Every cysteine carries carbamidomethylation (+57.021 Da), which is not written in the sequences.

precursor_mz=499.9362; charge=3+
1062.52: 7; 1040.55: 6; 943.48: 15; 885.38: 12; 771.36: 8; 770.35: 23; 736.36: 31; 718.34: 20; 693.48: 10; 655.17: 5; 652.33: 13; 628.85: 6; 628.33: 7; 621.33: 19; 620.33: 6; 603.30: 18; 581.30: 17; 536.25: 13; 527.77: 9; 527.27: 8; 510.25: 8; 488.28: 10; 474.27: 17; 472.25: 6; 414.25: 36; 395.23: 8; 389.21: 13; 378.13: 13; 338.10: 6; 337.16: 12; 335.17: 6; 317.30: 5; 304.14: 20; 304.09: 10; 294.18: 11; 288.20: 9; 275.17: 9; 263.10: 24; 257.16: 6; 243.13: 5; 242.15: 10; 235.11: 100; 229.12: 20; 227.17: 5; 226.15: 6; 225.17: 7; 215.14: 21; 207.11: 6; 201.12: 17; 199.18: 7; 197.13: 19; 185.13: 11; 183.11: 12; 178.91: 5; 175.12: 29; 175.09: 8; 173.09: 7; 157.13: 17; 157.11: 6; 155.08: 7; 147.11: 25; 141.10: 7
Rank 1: ELALQPKDDVVDR (0.99)
Mods: none | Precursor error: +2.2 ppm | Intensity explained: 20% | Backbone bonds with an ion: 7 of 12 | Precursor neutral mass: 1496.787 Da
Annotated peaks:
1062.52: 7 unassigned; 1040.55: 6 unassigned; 943.48: 15 y8; 885.38: 12 unassigned; 771.36: 8 unassigned; 770.35: 23 unassigned; 736.36: 31 unassigned; 718.34: 20 y6; 693.48: 10 unassigned; 655.17: 5 unassigned; 652.33: 13 unassigned; 628.85: 6 unassigned; 628.33: 7 y11²⁺; 621.33: 19 unassigned; 620.33: 6 unassigned; 603.30: 18 y5; 581.30: 17 unassigned; 536.25: 13 unassigned; 527.77: 9 y9-NH3²⁺; 527.27: 8 y9-H2O²⁺; 510.25: 8 unassigned; 488.28: 10 y4; 474.27: 17 unassigned; 472.25: 6 y8²⁺; 414.25: 36 unassigned; 395.23: 8 unassigned; 389.21: 13 y3; 378.13: 13 unassigned; 338.10: 6 unassigned; 337.16: 12 unassigned; 335.17: 6 unassigned; 317.30: 5 unassigned; 304.14: 20 unassigned; 304.09: 10 unassigned; 294.18: 11 unassigned; 288.20: 9 unassigned; 275.17: 9 unassigned; 263.10: 24 unassigned; 257.16: 6 unassigned; 243.13: 5 b2; 242.15: 10 unassigned; 235.11: 100 unassigned; 229.12: 20 unassigned; 227.17: 5 unassigned; 226.15: 6 unassigned; 225.17: 7 unassigned; 215.14: 21 a2; 207.11: 6 unassigned; 201.12: 17 unassigned; 199.18: 7 unassigned; 197.13: 19 unassigned; 185.13: 11 unassigned; 183.11: 12 unassigned; 178.91: 5 unassigned; 175.12: 29 y1; 175.09: 8 unassigned; 173.09: 7 unassigned; 157.13: 17 unassigned; 157.11: 6 y1-H2O; 155.08: 7 unassigned; 147.11: 25 unassigned; 141.10: 7 unassigned

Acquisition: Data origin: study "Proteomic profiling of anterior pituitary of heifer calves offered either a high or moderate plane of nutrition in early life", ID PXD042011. The biological material was derived from Bos taurus. Conditions of this sample: material: anterior pituitary; time: 21 weeks of age. Enzyme: trypsin. Note that the data were acquired on Q Exactive HF with HCD fragmentation.